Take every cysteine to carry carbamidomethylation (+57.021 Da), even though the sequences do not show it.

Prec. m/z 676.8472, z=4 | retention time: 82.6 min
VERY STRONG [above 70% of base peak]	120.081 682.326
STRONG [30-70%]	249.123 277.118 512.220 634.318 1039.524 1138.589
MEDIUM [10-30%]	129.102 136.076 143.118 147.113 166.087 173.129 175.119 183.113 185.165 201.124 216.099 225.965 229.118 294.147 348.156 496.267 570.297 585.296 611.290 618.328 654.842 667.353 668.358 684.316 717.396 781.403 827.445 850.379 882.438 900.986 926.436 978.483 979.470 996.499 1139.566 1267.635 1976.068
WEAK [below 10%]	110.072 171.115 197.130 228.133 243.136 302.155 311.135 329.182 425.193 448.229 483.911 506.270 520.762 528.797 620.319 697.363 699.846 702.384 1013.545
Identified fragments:
immonium H 110.072
immonium F 120.081
y1-H2O 129.102
int VA-CO 143.118
y1 147.113
int VA 171.115
int LS-CO 173.129
int LS-H2O 183.113
int LS 201.124
int NT 216.099
int LN 228.133
int VE 229.118
int EL 243.136
a2 249.123
b2 277.118
y2 294.147
int LNT 329.182
b3 348.156
y3 425.193
y4 512.220
b6-H2O 585.296
y5 611.290
y6-CH4SO 618.328
b12++ 634.318
y6 682.326
y7-CH4SO 717.396
y7 781.403
y8 882.438
b9 926.436
y9-H2O 978.483
y9-NH3 979.470
b10 1039.524
b11 1138.589
b12 1267.635
ID: FEALAAHDALVELSGALNTVAVSMM[Oxidation]K (prob. 0.90); or FEALAAHDALVELSGALNTVAVSM[Oxidation]MK (prob. 0.05)
Modified residues: oxidation on M25 | Molecular formula: C118H194N30O38S2 | Calculated monoisotopic mass: 2703.3612 Da | Precursor error: -0.5 ppm | Share of listed intensity explained: 70% | Bond coverage: 14 of 25 | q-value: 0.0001 | From protein: Fumarate hydratase, mitochondrial (fh, A0A2U9C5M1) | Protein's organism: Scophthalmus maximus | Neutral mass: 2703.360 Da | Residues the ladder does not order: F1-E2, L4-A9, L13-N18

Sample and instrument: The sample is from Scophthalmus maximus. Proteins were cut into peptides with trypsin. Acquired on Q Exactive HF with HCD.